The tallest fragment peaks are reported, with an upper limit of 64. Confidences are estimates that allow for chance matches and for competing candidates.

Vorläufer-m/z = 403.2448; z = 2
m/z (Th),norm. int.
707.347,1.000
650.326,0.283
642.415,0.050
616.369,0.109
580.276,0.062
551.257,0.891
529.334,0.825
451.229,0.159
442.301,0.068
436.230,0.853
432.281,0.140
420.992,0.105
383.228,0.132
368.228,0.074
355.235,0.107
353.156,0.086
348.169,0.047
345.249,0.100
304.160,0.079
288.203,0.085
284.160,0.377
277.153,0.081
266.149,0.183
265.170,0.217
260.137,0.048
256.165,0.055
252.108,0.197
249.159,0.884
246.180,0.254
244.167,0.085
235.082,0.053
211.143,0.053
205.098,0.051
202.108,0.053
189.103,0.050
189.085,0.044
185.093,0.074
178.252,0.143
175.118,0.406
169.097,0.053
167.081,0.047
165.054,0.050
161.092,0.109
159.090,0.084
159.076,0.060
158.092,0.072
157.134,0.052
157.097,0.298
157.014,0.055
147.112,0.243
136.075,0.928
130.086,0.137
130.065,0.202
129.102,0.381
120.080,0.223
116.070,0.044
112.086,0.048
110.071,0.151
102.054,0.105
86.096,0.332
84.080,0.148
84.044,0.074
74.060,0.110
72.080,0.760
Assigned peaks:
147.112,y1+
246.180,y2+
345.249,y3+
432.281,y4+
529.334,y5+
265.170,y5++
642.415,y6+
277.153,b2+
129.102,y1-H2O+
130.086,y1-NH3+
256.165,y5-H2O++
249.159,a2+
266.149,internal PSV-H2O
284.160,internal PSV
383.228,internal PSVV
72.080,imm(V)
84.080,imm(K-NH3)
86.096,imm(L/I)
136.075,imm(Y)
Interpretation: YLPSVVK (99%)
Mods: none
Precursor mass error: +0.6 ppm
Observed mass: 804.475 Da
Residues the ladder does not order: none

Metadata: Yeast (Saccharomyces cerevisiae) strains expressing HA-tagged Tom40 or a Tom40-18 variant were compared with a pdr5-deletion strain carrying the empty p426-ADH vector, four replicates each. The design likely probes proteins associated with the mitochondrial outer membrane translocase Tom40. Conditions of this sample: organism: Saccharomyces cerevisiae. Protease used: trypsin. For these spectra the fragmentation method was HCD.